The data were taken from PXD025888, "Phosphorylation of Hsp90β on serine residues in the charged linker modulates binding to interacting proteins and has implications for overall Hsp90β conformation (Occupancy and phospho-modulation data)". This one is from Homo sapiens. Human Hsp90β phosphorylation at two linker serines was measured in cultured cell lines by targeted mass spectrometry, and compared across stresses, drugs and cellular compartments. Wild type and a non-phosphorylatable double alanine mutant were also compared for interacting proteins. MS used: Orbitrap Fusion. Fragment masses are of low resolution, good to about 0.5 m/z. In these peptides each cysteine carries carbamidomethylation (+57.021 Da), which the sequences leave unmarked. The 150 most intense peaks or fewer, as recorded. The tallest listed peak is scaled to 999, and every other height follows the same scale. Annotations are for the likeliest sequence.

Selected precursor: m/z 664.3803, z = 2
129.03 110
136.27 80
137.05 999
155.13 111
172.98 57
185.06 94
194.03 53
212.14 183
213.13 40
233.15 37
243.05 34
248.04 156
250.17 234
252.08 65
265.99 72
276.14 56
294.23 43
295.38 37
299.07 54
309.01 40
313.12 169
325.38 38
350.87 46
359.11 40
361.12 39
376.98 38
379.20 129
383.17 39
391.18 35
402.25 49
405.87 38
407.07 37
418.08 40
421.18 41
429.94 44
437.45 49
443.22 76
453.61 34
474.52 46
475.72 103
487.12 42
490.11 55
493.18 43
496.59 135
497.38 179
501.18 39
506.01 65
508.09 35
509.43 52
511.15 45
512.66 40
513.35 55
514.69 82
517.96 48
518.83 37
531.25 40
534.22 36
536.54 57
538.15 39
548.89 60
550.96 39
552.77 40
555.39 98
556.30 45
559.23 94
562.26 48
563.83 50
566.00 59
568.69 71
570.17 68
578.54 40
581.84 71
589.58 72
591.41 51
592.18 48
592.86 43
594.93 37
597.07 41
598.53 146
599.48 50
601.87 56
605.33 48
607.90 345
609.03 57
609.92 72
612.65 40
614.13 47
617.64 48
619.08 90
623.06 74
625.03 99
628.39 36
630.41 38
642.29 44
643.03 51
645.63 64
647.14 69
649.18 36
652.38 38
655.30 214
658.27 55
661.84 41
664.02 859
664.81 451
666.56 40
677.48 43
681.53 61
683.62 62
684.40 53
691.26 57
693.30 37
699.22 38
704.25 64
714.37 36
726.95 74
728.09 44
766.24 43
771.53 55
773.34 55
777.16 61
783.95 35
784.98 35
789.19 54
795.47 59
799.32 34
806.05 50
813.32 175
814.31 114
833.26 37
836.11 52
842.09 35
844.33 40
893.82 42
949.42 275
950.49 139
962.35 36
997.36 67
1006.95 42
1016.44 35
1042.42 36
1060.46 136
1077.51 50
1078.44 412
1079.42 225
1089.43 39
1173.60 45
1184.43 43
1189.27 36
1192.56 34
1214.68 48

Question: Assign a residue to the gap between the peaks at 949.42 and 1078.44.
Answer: The residue mass of glutamate (E) is 129.04, which matches the gap of 129.02.

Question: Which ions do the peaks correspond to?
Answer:
| m/z | ion |
|---|---|
| 155.13 | y1 +K[Label:13C(6)15N(2)] |
| 212.14 | y2 +G |
| 313.12 | y3 +T |
| 555.39 | y5 +LE |
| 813.32 | y7 +EE |
| 949.42 | y8 +K[Label:13C(6)15N(2)] |
| 475.72 | y8++ |
| 1078.44 | y9 +E |
| 1214.68 | y10 +K[Label:13C(6)15N(2)] |
| 607.90 | y10++ |
| 250.17 | b2 +LK[Label:13C(6)15N(2)] |
| 379.20 | b3 +E |
| 773.34 | b6 +K[Label:13C(6)15N(2)]EE |
| 1173.60 | b10 |
| 137.05 | y1-H2O |
| 1060.46 | y9-H2O |
| 233.15 | b2-NH3 |
| 497.38 | b4-H2O |
| 655.30 | p-H2O++ |
| 556.30 | y5 M+1 |
| 814.31 | y7 M+1 |
| 950.49 | y8 M+1 |
| 1079.42 | y9 M+1 |

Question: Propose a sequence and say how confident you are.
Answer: LK[Label:13C(6)15N(2)]EK[Label:13C(6)15N(2)]EELETGK[Label:13C(6)15N(2)] (confidence 99%)